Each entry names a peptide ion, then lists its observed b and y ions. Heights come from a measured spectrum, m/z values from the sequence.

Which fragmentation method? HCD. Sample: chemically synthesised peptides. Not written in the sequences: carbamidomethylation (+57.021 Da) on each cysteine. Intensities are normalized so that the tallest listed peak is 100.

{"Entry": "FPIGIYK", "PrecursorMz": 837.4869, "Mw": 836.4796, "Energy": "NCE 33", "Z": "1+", "masses": [147.113, 245.128, 310.176, 358.213, 415.234, 423.260, 480.282, 528.318, 593.366, 690.419, 691.381], "heights": [21, 32, 71, 18, 94, 15, 100, 63, 12, 58, 31], "ion": ["y1+", "b2+", "y2+", "b3+", "b4+", "y3+", "y4+", "b5+", "y5+", "y6+", "b6+"]}

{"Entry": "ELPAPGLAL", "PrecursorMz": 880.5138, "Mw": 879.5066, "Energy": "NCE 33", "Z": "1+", "masses": [203.139, 243.134, 316.223, 340.187, 373.245, 411.224, 470.297, 541.334, 565.298, 638.387, 678.382, 749.419], "heights": [2, 6, 3, 6, 1, 3, 100, 4, 2, 19, 4, 2], "ion": ["y2+", "b2+", "y3+", "b3+", "y4+", "b4+", "y5+", "y6+", "b6+", "y7+", "b7+", "b8+"]}

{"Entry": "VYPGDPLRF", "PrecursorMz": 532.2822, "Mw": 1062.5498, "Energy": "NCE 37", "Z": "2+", "masses": [263.139, 322.187, 401.216, 435.271, 532.324, 647.351, 704.373, 801.425], "heights": [4, 2, 26, 1, 100, 9, 31, 36], "ion": ["b2+", "y2+", "y7++", "y3+", "y4+", "y5+", "y6+", "y7+"]}

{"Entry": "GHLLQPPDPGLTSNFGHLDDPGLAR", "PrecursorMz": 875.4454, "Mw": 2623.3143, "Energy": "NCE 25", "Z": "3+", "masses": [195.088, 308.172, 421.256, 513.314, 549.314, 628.341, 646.367, 743.368, 856.452, 858.447, 883.945, 884.942, 941.458, 989.984, 1038.511, 1050.533, 1056.511, 1102.540, 1159.082, 1215.624], "heights": [10, 19, 12, 25, 41, 3, 2, 1, 1, 2, 15, 3, 2, 6, 100, 1, 9, 6, 7, 2], "ion": ["b2+", "b3+", "b4+", "y5+", "b5+", "y6+", "b6+", "y7+", "y8+", "b8+", "y17++", "b17++", "y18++", "y19++", "y20++", "y10+", "b20++", "y21++", "y22++", "y23++"]}

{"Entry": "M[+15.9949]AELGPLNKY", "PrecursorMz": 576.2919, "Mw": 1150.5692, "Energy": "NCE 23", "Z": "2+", "masses": [182.081, 219.080, 310.176, 348.122, 402.734, 424.219, 461.206, 467.256, 485.755, 518.228, 537.303, 615.281, 634.356, 691.377, 728.365, 804.461, 842.408, 933.504, 970.503, 1004.541], "heights": [32, 99, 31, 98, 2, 36, 53, 3, 24, 27, 3, 3, 43, 100, 23, 57, 21, 39, 5, 9], "ion": ["y1+", "b2+", "y2+", "b3+", "y7++", "y3+", "b4+", "y8++", "b9++", "b5+", "y4+", "b6+", "y5+", "y6+", "b7+", "y7+", "b8+", "y8+", "b9+", "y9+"]}

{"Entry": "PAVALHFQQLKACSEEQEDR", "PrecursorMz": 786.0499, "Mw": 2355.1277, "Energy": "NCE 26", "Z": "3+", "masses": [169.097, 175.119, 268.166, 290.146, 339.203, 452.287, 496.769, 547.247, 553.311, 589.346, 617.359, 626.267, 652.877, 676.290, 682.809, 732.893, 736.414, 746.838, 810.868, 884.402, 892.364, 905.451, 952.931, 992.531, 1009.473, 1034.002, 1044.992, 1052.395, 1091.515, 1094.526, 1105.615, 1123.432, 1130.045, 1251.527], "heights": [39, 16, 32, 19, 36, 29, 22, 4, 6, 21, 23, 30, 30, 11, 6, 15, 5, 6, 18, 54, 16, 4, 100, 13, 43, 12, 61, 30, 15, 28, 23, 43, 13, 12], "ion": ["b2+", "y1+", "b3+", "y2+", "b4+", "b5+", "b9++", "y4+", "b10++", "b6+", "b11++", "y10++", "b12++", "y5+", "y11++", "b13++", "b7+", "y12++", "y13++", "y14++", "y7+", "b16++", "y15++", "b9+", "y16++", "b18++", "y17++", "y8+", "b19++", "y18++", "b10+", "y9+", "y19++", "y10+"]}

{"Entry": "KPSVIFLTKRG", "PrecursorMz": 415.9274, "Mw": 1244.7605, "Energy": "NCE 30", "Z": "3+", "masses": [157.097, 226.155, 231.145, 232.140, 287.687, 360.235, 361.221, 412.255, 417.763, 461.283, 467.298, 510.814, 525.340, 559.340, 574.367, 672.408, 721.436, 834.520, 933.588, 1020.620], "heights": [9, 5, 9, 6, 10, 25, 13, 22, 11, 100, 9, 25, 35, 86, 64, 27, 78, 35, 14, 20], "ion": ["b3++", "b2+", "y4++", "y2+", "y5++", "y3+", "y6++", "b4+", "y7++", "y4+", "y8++", "y9++", "b5+", "y10++", "y5+", "b6+", "y6+", "y7+", "y8+", "y9+"]}

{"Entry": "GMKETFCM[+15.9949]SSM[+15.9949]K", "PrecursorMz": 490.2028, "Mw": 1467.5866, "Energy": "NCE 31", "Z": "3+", "masses": [147.113, 189.069, 294.148, 308.127, 381.180, 388.143, 427.680, 446.207, 461.677, 468.212, 512.201, 547.254, 615.248, 640.770, 694.323, 706.290, 775.278, 854.354, 922.347, 1023.394, 1088.421, 1152.437], "heights": [39, 14, 21, 4, 32, 44, 6, 21, 8, 100, 3, 71, 75, 44, 48, 3, 40, 12, 3, 4, 8, 3], "ion": ["y1+", "b2+", "y2+", "y5++", "y3+", "y6++", "b7++", "b4+", "y7++", "y4+", "y8++", "b5+", "y5+", "y10++", "b6+", "y11++", "y6+", "b7+", "y7+", "y8+", "b9+", "y9+"]}